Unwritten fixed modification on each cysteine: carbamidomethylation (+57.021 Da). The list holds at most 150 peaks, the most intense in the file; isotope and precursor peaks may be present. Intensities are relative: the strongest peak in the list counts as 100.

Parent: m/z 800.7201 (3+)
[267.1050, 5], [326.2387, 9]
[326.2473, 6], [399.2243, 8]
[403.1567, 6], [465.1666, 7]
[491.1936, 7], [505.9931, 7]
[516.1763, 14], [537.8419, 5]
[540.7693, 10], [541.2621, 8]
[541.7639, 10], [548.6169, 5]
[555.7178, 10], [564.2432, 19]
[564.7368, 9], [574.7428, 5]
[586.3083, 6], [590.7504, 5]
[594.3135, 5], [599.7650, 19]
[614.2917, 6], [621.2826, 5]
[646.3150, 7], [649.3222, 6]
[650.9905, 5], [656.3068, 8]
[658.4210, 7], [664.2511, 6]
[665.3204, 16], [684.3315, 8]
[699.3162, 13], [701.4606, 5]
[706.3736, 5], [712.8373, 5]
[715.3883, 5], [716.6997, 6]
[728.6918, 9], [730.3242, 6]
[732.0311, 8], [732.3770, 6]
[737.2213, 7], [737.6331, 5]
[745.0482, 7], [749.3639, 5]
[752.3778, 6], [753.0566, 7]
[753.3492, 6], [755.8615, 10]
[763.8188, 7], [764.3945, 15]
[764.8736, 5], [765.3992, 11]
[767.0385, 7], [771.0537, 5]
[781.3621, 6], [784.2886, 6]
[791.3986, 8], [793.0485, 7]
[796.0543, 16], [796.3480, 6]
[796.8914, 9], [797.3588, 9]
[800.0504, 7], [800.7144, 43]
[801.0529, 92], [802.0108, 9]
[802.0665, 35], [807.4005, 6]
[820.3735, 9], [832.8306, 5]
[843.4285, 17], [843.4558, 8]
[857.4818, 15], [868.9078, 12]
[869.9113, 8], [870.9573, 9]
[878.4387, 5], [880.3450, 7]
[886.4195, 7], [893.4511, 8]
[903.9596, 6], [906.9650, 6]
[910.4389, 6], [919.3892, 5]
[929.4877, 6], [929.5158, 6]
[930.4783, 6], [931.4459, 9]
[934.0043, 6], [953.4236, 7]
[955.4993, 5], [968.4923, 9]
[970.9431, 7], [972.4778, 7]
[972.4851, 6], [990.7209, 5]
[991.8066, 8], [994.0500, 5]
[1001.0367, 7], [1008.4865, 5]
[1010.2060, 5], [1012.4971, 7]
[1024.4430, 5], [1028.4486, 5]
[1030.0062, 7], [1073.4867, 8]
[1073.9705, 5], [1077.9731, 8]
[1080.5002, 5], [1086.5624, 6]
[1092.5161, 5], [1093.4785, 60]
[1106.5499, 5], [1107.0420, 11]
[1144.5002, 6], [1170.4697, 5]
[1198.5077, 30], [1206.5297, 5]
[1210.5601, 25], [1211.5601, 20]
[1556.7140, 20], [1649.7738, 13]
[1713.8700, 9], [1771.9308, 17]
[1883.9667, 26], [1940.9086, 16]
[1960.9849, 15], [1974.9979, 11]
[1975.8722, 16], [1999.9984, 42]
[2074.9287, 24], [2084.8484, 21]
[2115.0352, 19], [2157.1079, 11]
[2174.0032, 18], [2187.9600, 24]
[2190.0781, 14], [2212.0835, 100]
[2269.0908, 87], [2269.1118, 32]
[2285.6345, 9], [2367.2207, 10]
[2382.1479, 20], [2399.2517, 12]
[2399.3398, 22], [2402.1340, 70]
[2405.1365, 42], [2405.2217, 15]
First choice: MGPDN[+0.9840]GSEVWLKLEGNNPAGSVK
Estimated confidence: low, 60%
Annotation:
2212.0835,y_21
801.0529,precursor+++ 13C
800.7144,precursor+++
1999.9984,y_19
2269.1118,y_22
2115.0352,y_20
843.4285,y_9
516.1763,b_5
1107.0420,y_21++ 13C
870.9573,y_16++
1077.9731,b_21++
972.4778,y_10
934.0043,y_18-H2O++
1170.4697,b_11-NH3
1106.5499,y_21++

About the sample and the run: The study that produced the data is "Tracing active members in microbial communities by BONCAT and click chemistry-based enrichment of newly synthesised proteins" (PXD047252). The study's record names Saccharomyces cerevisiae and Escherichia coli str. K-12 substr. W3110. Digestion enzyme: trypsin. What were the spectra measured on? Bruker Daltonics timsTOF series.